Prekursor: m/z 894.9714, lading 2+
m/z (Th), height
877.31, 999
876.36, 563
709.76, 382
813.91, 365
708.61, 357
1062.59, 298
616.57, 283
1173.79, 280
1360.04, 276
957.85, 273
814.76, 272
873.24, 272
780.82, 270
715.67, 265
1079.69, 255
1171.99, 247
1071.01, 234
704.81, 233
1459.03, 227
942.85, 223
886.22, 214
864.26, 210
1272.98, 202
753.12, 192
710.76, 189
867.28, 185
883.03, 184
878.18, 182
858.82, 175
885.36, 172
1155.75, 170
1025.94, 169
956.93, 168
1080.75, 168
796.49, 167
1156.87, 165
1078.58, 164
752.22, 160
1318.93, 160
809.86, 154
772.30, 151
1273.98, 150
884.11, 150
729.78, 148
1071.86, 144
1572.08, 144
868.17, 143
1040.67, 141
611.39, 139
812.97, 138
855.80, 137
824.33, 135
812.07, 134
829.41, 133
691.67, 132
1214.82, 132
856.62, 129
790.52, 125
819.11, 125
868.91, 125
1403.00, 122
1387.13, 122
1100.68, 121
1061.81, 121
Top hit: DLGGSSTTQQVVDAVIAK (0.99)
Calculated mass: 1787.9265 Da | Error: +1.0 ppm | Explained intensity: 26% | Cleavages seen: 10 of 17 | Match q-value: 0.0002 | Precursor neutral mass: 1787.928 Da | Residues the ladder does not order: D1-S5, D13-V15, A17-K18
Interpreted peaks:
616.57	y6
715.67	y7
814.76	y8
942.85	y9
1071.01	y10
1171.99	y11
1272.98	y12
1360.04	y13
1173.79	b12
1459.03	b15
1572.08	b16
1155.75	b12-18
691.67	a8
886.22	precursor-18(2+)
1071.86	y10 isotope
1273.98	y12 isotope

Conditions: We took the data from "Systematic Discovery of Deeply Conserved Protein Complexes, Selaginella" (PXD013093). This sample is of Selaginella moellendorffii origin. Recorded for this sample: run type: fraction series; material: green tissue; extract: native protein extract, size exclusion chromatography; fraction: SEC fraction 03. Proteins were proteolysed with trypsin. Instrument | Orbitrap Fusion Lumos. Low-resolution MS/MS; allow 0.5 m/z on fragment masses.